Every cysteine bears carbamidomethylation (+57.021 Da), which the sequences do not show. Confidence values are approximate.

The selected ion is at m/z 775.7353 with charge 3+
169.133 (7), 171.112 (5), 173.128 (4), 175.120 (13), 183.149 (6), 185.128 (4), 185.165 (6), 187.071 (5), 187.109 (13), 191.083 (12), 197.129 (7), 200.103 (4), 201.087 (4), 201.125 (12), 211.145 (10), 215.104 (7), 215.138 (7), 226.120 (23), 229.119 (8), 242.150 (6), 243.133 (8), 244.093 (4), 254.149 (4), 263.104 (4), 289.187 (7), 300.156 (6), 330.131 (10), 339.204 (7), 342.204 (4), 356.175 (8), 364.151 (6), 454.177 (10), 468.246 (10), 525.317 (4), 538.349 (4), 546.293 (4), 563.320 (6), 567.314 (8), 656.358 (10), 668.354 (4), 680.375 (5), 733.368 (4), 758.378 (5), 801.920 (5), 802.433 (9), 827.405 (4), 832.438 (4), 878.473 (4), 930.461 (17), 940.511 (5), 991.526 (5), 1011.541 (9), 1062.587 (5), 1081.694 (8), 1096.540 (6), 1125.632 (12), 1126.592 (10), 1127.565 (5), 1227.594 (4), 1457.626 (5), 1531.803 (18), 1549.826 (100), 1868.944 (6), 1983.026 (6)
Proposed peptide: GVPQIEVTFDIDANGIMHVAAK, 0.90
Mods: none
Mass error: +0.3 ppm
Intensity explained: 9%
Bond coverage: 6 of 21
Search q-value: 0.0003
What each peak is:
- 201.125: y2-NH3
- 254.149: b3
- 289.187: y3
- 525.317: y5
- 656.358: y6
- 940.511: y9
- 1011.541: y10

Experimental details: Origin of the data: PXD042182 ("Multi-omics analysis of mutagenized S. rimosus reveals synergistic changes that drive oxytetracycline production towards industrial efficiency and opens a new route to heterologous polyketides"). The material is from Streptomyces rimosus subsp. rimosus. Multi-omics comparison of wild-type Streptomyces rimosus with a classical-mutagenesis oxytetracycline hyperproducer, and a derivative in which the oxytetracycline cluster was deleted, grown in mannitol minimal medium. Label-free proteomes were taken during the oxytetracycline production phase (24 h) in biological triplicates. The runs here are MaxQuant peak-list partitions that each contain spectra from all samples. The digest was prepared with trypsin. Acquired on Q Exactive HF. Multiply charged fragments may be listed at their singly charged m/z, since the data were charge-deconvoluted.